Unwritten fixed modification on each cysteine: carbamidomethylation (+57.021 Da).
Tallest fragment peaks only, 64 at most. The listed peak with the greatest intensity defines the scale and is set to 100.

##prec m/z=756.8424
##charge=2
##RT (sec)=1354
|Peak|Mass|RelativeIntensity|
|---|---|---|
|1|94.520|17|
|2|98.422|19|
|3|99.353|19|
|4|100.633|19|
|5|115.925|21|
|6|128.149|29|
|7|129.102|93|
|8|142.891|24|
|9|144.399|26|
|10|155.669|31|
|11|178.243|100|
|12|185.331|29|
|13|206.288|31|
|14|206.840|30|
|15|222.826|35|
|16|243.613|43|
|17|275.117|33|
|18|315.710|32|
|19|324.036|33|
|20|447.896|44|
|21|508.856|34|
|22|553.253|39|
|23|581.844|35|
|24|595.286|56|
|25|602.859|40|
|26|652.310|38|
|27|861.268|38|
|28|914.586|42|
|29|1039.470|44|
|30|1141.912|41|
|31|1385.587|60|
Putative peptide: KTDETEVDYQER
Chance of being right: 60%
Runners-up: other (40%)
Precursor neutral mass: 1511.670 Da
Fragment assignments: y4 595.29, y8 1039.47

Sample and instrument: The sample derives from Prevotella intermedia ATCC 25611 = DSM 20706. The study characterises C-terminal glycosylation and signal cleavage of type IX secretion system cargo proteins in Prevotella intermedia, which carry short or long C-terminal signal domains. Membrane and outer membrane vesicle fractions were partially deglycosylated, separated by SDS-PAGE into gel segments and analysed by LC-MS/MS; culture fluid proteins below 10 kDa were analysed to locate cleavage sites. Conditions of this sample: strain: ATCC 25611; medium: brain-heart infusion and tryptic soy broth with hemin, vitamin K and cysteine; time: 24 h growth. The proteins underwent trypsin digestion. MS used: Orbitrap Fusion Lumos.